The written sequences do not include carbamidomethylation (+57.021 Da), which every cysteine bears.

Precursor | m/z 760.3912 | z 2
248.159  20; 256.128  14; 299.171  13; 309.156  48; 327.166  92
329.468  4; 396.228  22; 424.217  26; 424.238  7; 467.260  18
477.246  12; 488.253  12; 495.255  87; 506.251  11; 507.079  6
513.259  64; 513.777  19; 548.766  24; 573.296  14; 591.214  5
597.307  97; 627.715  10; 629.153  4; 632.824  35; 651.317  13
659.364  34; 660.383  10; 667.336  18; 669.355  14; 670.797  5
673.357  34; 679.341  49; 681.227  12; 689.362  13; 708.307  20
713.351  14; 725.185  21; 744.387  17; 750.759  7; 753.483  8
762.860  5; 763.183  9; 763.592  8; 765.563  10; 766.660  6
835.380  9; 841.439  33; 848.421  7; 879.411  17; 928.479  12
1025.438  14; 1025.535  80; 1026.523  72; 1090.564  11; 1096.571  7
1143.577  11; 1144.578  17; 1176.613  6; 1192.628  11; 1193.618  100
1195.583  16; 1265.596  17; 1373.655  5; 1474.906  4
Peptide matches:
1) PSAAPAPSPAPAQETK (0.99)
PTMs: none
Mass error: +0.0 ppm
Backbone bonds with an ion: 11 of 15
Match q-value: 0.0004
Species: Acetivibrio thermocellus
Observed mass: 1518.768 Da
Specificity: one end was not made by the enzyme
Ions assigned:
  248.16 y2
  673.36 y6
  744.39 y7
  841.44 y8
  928.48 y9
  1025.54 y10
  513.26 y10^2
  1096.57 y11
  1193.62 y12
  597.31 y12^2
  632.82 y13^2
  256.13 b3
  327.17 b4
  424.22 b5
  495.26 b6
  679.34 b8
  1143.58 b13
  1373.66 b15
  309.16 b4-18
  477.25 b6-18
  299.17 a4
  467.26 a6

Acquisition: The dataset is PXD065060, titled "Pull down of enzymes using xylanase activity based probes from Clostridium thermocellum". Origin (species): Acetivibrio thermocellus DSM 2360. The sample: strain: DSM 2360; material: secretome; medium: MTC medium with cellobiose. Enzyme used for proteolysis: trypsin. Data were collected on timsTOF HT.